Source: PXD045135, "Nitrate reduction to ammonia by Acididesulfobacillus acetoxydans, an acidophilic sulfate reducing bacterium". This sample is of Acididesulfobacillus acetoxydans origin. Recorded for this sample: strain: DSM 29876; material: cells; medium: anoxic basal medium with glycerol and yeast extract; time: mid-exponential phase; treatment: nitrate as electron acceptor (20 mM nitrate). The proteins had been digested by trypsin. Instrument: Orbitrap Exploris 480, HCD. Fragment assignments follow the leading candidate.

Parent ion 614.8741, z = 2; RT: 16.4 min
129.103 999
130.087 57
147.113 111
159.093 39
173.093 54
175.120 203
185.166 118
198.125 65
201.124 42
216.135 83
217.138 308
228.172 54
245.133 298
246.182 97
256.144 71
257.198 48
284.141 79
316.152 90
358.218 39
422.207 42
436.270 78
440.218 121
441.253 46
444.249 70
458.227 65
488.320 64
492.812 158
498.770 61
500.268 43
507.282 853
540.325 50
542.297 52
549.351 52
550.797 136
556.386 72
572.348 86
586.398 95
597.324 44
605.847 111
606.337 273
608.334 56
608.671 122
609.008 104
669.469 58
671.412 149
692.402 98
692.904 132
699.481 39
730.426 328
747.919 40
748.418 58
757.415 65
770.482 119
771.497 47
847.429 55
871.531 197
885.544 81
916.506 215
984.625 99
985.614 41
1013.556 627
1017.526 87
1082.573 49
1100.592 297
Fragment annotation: 316.152 (y3), 444.249 (y4), 572.348 (y5), 671.412 (y6), 770.482 (y7), 871.531 (y8), 436.270 (y8++), 984.625 (y9), 492.812 (y9++), 549.351 (y10++), 245.133 (b2), 358.218 (b3), 441.253 (b4-H2O), 540.325 (b5-H2O), 217.138 (a2)
Call: MLLTVVKKPAE (99%)
PTMs: none
Chemical formula: C56H101N13O15S
Mass error: +6.2 ppm
Matched intensity: 21%
Bonds covered: 8 of 10
Protein: Cupin domain protein (DEACI_0772, A0A8S0W3G4)
Organism: Acididesulfobacillus acetoxydans
Order not shown by the fragments: P9-E11
Probably mixed in: KSPWNQTLVR/2 at m/z 614.85, with 175.120 (y1), 216.135 (b2), 488.320 (y4), 730.426 (y6), 916.506 (y7), 1013.556 (y8), 1100.592 (y9)